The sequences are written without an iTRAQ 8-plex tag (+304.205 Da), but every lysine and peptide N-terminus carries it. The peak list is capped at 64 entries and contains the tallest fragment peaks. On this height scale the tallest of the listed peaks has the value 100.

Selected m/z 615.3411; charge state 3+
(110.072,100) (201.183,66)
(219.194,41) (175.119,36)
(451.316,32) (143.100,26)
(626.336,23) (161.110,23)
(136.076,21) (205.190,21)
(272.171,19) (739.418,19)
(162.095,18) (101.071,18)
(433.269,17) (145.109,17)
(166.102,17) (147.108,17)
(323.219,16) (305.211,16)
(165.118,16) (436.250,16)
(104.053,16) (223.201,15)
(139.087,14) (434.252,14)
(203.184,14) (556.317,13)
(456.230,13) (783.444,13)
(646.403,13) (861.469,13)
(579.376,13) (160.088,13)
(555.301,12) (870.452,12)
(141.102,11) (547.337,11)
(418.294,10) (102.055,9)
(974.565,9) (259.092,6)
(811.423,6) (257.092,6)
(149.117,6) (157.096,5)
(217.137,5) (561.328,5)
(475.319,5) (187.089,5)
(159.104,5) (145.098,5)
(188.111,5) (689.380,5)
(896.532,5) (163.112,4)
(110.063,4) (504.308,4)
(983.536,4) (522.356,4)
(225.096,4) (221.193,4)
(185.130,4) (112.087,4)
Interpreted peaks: 175.119 [y(1)]; 456.230 [y(4)]; 555.301 [y(5)]; 626.336 [y(6)]; 739.418 [y(7)]; 870.452 [y(8)]; 983.536 [y(9)]; 433.269 [b(1)]; 504.308 [b(2)]; 561.328 [b(3)]; 689.380 [b(4)]; 861.469 [b(6)]; 974.565 [b(7)]; 101.071 [imm Q]; 104.053 [imm M]; 110.072 [imm H]; 112.087 [imm R-NH3]; 305.211 [cleaved tag]
Top candidate: QAGQTALMLAVSHGR
Probability: 0.99
Modifications: only the fixed ones; Elemental formula: C71[13C]7H134N25[15N]O23S; Error: -1.4 ppm; Bond coverage: 11 of 14; Precursor neutral mass: 1843.001 Da

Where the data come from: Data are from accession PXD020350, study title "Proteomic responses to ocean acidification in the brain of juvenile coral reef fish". Sample species: Acanthochromis polyacanthus. Conditions of this sample: material: whole brain; time: juvenile, 5 weeks old; extract: protein, tryptic peptides, SCX fractionated; mixed channels: control and elevated CO2 (short-term, long-term, inter-generational) for sensitive and tolerant parental phenotypes. enzyme=trypsin. Mass spectrometer used: Q Exactive HF.